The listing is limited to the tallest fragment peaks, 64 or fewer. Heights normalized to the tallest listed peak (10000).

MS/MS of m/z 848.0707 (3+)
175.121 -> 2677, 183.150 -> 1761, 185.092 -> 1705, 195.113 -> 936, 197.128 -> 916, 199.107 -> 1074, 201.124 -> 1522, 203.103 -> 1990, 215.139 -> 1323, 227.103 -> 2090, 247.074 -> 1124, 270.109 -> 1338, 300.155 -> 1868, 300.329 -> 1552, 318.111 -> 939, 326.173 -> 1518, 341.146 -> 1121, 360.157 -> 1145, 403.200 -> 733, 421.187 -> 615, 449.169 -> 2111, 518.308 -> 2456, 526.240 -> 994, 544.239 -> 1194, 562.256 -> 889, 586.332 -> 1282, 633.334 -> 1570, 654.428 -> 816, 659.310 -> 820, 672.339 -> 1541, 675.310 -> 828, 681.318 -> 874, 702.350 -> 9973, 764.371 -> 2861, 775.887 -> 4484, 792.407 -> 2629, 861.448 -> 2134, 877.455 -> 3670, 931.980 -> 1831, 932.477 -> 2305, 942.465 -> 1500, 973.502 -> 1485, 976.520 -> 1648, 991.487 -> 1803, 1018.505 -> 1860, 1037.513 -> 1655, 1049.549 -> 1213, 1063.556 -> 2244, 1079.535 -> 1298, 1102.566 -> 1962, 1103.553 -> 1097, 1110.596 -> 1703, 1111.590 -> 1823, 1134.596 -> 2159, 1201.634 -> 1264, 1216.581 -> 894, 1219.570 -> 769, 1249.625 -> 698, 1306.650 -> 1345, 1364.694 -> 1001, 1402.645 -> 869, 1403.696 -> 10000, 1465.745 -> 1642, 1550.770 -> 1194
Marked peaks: 175.12 (y1 +R) | 518.31 (y5) | 633.33 (y6 +D) | 764.37 (y7 +M) | 877.46 (y8 +L) | 976.52 (y9 +V) | 1063.56 (y10 +S) | 1134.60 (y11 +A) | 1249.63 (y12 +D) | 1306.65 (y13 +G) | 1403.70 (y14 +P) | 702.35 (y14(2+)) | 1550.77 (y15 +F) | 775.89 (y15(2+)) | 203.10 (b2 +TT) | 449.17 (b4 +MD) | 562.26 (b5 +L) | 185.09 (b2-H2O) | 544.24 (b5-H2O) | 247.07 (internal MD) | 270.11 (internal PGD) | 300.16 (internal EGL) | 318.11 (internal MEG) | 341.15 (internal PGDA) | 360.16 (internal MDL)
Candidate peptides:
* TTMDLMEGLFPGDASVLMDSGAKR: 0.99
Molecular formula: C107H176N28O37S3 | Monoisotopic mass: 2541.1913 Da | Error: -0.4 ppm | Matched intensity: 54% | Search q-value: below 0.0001 | Measured neutral mass: 2541.190 Da | Residues the ladder does not order: M3-D4, M6-L9, S20-K23

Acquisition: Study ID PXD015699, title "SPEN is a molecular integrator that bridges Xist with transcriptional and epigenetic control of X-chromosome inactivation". Species: Mus musculus. Conditions of this sample: material: nuclear extract; extract: GFP-trap immunoprecipitate. Protease: trypsin. Spectra were acquired by HCD fragmentation; the instrument was Q Exactive HF-X.